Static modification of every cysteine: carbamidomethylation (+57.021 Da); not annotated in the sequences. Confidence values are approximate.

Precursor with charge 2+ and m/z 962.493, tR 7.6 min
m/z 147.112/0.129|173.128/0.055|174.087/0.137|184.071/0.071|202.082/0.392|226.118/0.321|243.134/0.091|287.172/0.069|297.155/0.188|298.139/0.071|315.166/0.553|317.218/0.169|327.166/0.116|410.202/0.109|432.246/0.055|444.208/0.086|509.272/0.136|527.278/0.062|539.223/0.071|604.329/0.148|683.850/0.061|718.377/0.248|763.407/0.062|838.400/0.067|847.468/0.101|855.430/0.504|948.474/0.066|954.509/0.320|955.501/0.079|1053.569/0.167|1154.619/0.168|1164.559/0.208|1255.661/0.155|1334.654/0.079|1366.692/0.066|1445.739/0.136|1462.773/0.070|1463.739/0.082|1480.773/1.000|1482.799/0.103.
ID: NSLEPQTTVVHNATDGIK [99%]
PTMs: none
Elemental formula: C81H134N24O30
Matched intensity: 82%
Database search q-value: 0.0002
Neutral mass: 1922.971 Da
Explained peaks:
- y1, 147.112
- a2, 174.087
- b2-H2O, 184.071
- b2, 202.082
- int PQ, 226.118
- int LE, 243.134
- a3, 287.172
- b3-H2O, 297.155
- b3-NH3, 298.139
- b3, 315.166
- y3, 317.218
- int PQT, 327.166
- y4, 432.246
- b4, 444.208
- int PQTTV, 527.278
- y6, 604.329
- y13-NH3²⁺, 683.850
- y7, 718.377
- y8-NH3, 838.400
- y8, 855.430
- y9, 954.509
- y10, 1053.569
- y11, 1154.619
- y12, 1255.661
- y13-NH3, 1366.692
- y14-H2O, 1462.773
- y14-NH3, 1463.739
- y14, 1480.773

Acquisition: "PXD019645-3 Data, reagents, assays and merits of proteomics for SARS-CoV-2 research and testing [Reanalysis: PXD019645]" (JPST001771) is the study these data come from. Sample details: material: cells. Enzyme used for proteolysis: trypsin. Mass spectrometer: Orbitrap Fusion Lumos.